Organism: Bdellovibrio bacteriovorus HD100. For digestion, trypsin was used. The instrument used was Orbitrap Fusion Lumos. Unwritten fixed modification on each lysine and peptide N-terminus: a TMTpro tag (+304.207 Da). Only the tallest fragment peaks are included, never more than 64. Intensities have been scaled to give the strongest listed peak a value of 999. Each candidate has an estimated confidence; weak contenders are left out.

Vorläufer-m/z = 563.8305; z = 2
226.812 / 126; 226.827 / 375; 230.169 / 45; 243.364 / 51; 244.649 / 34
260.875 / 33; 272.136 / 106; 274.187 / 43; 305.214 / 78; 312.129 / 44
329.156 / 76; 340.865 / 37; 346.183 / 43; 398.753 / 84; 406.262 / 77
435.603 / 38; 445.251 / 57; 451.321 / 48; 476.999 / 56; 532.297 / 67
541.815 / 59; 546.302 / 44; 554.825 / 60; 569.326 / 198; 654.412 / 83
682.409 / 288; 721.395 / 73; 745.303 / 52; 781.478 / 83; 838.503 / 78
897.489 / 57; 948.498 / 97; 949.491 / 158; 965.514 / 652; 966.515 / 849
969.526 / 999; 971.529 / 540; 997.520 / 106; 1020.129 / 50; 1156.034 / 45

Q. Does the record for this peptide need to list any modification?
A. No modifications to list.

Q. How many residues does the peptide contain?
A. 7 residues.

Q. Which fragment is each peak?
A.
346.18: y3
445.25: y4
721.40: y6
406.26: b1
569.33: b2
682.41: b3
781.48: b4
838.50: b5
272.14: y2-NH3
329.16: y3-NH3
654.41: a3
554.83: parent-H2O++
305.21: intact tag

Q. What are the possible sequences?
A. TYLVGNR, 0.99

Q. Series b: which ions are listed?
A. b1, b2, b3, b4 and b5.

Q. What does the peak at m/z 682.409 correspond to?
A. You are looking at b3 at m/z 682.409, which corresponds to the first 3 residues (TYL), charge 1+.

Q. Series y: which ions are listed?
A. y3, y4 and y6.